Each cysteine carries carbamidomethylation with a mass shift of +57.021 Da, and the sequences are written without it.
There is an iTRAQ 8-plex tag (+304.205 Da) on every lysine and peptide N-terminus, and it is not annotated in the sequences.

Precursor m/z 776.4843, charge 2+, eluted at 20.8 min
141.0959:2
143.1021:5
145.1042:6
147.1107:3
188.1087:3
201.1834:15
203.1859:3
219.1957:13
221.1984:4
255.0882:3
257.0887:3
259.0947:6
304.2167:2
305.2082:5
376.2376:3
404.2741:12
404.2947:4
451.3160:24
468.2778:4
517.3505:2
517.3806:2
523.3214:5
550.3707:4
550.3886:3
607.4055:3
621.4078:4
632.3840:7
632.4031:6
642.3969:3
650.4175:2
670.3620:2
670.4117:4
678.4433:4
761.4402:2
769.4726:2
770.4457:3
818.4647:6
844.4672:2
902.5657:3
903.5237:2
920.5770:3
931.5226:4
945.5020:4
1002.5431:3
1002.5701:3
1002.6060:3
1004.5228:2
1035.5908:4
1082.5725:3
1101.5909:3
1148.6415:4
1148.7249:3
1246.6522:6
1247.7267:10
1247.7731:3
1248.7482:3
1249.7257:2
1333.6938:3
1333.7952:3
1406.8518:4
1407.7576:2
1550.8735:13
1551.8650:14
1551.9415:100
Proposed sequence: VLDEGIAVK
Probability: 99%
Calculated monoisotopic mass: 1550.9493 Da
Mass error: +3.0 ppm
Precursor neutral mass: 1550.954 Da
Peak annotations: precursor = 1551.9415; y(1) = 451.3160; b(1) = 404.2741; b(3) = 632.3840; b(5) = 818.4647; intact tag = 305.2082; y(3) = 621.4078; y(7) = 1035.5908; b(6) = 931.5226; y(6) = 920.5770; b(7) = 1002.5701; y(2) = 550.3886; y(6)-H2O = 902.5657; b(4) = 761.4402; y(6)-NH3 = 903.5237

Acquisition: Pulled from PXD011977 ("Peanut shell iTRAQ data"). Biological source: Arachis hypogaea. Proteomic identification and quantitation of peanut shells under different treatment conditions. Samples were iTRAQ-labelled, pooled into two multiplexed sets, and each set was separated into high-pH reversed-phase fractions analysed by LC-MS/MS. Experimental condition: run type: fraction series; material: shell; extract: high-pH reversed-phase peptide fraction; itraq channels: mixed treatment conditions. Proteins were cut into peptides with trypsin. Acquisition instrument: TripleTOF 5600.